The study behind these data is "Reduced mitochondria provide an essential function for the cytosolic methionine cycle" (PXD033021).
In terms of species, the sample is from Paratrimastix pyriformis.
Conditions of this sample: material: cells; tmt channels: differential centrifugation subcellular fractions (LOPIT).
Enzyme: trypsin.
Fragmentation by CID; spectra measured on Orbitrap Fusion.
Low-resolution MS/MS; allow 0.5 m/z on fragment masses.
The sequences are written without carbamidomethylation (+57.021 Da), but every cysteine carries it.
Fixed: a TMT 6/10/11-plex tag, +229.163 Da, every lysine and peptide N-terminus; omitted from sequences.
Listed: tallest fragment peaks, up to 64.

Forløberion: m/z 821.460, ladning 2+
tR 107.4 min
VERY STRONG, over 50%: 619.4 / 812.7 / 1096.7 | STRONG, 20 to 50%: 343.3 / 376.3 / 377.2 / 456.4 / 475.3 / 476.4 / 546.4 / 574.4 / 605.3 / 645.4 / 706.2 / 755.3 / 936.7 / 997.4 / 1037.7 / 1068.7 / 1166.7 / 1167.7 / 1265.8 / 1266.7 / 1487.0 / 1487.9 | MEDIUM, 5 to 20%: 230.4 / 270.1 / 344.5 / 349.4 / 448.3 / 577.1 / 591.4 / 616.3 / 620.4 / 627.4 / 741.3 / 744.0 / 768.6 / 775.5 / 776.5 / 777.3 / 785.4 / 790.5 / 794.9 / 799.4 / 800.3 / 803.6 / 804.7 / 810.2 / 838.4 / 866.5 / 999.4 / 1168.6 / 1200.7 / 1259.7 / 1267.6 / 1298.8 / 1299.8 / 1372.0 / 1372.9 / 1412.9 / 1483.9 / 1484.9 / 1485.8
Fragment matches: y1+ +K at 376.3; y2+ +V at 475.3; y3+ +A at 546.4; y4+ +V at 645.4; y5+ +M at 776.5; y6+ +C at 936.7; y7+ +T at 1037.7; y8+ +E at 1166.7; y9+ +V at 1265.8; b3+ +FVE at 605.3; b4+ +T at 706.2; b5+ +C at 866.5; b6+ +M at 997.4; b7+ +V at 1096.7; b8+ +A at 1167.7; b9+ +V at 1266.7; y4-H2O+ at 627.4; a1+ at 349.4; a2+ at 448.3; a5+ at 838.4; precursor-H2O++ at 812.7; y5+ 13C at 777.3; b8+ 13C at 1168.6; b9+ 13C at 1267.6
Top candidate: FVETCMVAVK
Confidence in the match: near certain
Also possible: none in contention
Modifications: only the fixed ones | Share of listed intensity explained: 50% | Bond coverage: 9 of 9 | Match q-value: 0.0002 | Protein match: Cell wall regulatory locus protein (PAPYR_3051, A0ABQ8UNN9) | Species: Paratrimastix pyriformis | Precursor neutral mass: 1640.905 Da | Order taken from the database: none